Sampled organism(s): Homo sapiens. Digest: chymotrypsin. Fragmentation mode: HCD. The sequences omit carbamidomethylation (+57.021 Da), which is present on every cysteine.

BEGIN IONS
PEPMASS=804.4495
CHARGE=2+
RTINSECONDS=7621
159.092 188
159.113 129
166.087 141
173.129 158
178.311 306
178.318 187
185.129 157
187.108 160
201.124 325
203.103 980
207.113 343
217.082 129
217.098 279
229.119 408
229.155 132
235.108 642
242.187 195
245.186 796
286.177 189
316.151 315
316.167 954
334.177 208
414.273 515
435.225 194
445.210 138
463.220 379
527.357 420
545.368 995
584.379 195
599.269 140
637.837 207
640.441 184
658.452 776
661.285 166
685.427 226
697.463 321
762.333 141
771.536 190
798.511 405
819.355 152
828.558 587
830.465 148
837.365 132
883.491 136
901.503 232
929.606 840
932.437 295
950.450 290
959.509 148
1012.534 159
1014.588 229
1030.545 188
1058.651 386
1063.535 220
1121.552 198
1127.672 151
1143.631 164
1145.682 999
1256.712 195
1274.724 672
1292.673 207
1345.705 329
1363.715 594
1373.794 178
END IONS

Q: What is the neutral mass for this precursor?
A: M = (m/z − 1.00728) × 2 = 1606.884 Da.

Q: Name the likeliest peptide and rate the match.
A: FSVESETGIIKTALL
Estimated probability: 0.99

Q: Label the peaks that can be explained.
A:
| m/z | ion |
|---|---|
| 245.186 | y2 |
| 545.368 | y5 |
| 658.452 | y6 |
| 771.536 | y7 |
| 828.558 | y8 |
| 929.606 | y9 |
| 1058.651 | y10 |
| 1145.682 | y11 |
| 1274.724 | y12 |
| 1373.794 | y13 |
| 235.108 | b2 |
| 334.177 | b3 |
| 463.220 | b4 |
| 837.365 | b8 |
| 950.450 | b9 |
| 1063.535 | b10 |
| 1292.673 | b12 |
| 1363.715 | b13 |
| 527.357 | y5-H2O |
| 640.441 | y6-H2O |
| 1127.672 | y11-H2O |
| 1256.712 | y12-H2O |
| 217.098 | b2-H2O |
| 316.167 | b3-H2O |
| 445.210 | b4-H2O |
| 661.285 | b6-H2O |
| 762.333 | b7-H2O |
| 819.355 | b8-H2O |
| 932.437 | b9-H2O |
| 637.837 | b12-H2O(2+) |
| 1345.705 | b13-H2O |
| 207.113 | a2 |
| 435.225 | a4 |
| 159.113 | int SV-CO |
| 185.129 | int AL |
| 187.108 | int SV |
| 201.124 | int VE-CO |
| 217.082 | int ES |
| 229.119 | int VE |
| 242.187 | int IK |
| 286.177 | int TAL |
| 316.151 | int SVE |
| 414.273 | int IKTA |